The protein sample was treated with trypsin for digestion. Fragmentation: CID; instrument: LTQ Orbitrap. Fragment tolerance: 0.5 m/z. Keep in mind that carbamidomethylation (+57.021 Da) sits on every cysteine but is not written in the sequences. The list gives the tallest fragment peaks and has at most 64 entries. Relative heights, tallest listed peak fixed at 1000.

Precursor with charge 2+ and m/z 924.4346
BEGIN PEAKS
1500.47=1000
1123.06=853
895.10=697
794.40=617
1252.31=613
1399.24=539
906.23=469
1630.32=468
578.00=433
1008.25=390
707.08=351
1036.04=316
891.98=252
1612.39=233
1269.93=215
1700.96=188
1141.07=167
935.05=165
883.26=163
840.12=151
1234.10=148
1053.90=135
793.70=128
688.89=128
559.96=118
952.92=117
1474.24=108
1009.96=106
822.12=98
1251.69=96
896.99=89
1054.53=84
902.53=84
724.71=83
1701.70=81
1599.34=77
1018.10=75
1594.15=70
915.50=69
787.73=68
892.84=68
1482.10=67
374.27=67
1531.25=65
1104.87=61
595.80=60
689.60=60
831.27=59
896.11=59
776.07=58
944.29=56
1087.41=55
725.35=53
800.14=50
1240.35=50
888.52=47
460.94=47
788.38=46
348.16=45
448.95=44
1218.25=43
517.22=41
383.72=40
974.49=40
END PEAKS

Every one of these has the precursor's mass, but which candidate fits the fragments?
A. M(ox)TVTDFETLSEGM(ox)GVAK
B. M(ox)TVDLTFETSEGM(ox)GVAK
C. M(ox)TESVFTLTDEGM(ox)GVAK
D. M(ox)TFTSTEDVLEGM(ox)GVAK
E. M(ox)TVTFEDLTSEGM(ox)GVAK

Which one? E, M(ox)TVTFEDLTSEGM(ox)GVAK. The matched b and y ions number 19 for A, 16 for B, 13 for C, 11 for D and 24 for E.

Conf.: near certain
Fragment matches: 1500.47: y14; 1123.06: y11; 895.10: y9; 794.40: y8; 1252.31: y12; 1399.24: y13; 1630.32: b15; 578.00: y6; 1008.25: y10; 707.08: y7; 1612.39: b15-H2O; 1141.07: b10; 935.05: b8-H2O; 840.12: b7; 559.96: y6-H2O; 1474.24: b13; 822.12: b7-H2O; 1701.70: b16; 1599.34: y15; 1531.25: b14; 896.11: y9 M+1; 776.07: y8-H2O; 800.14: y15++; 348.16: b3; 448.95: b4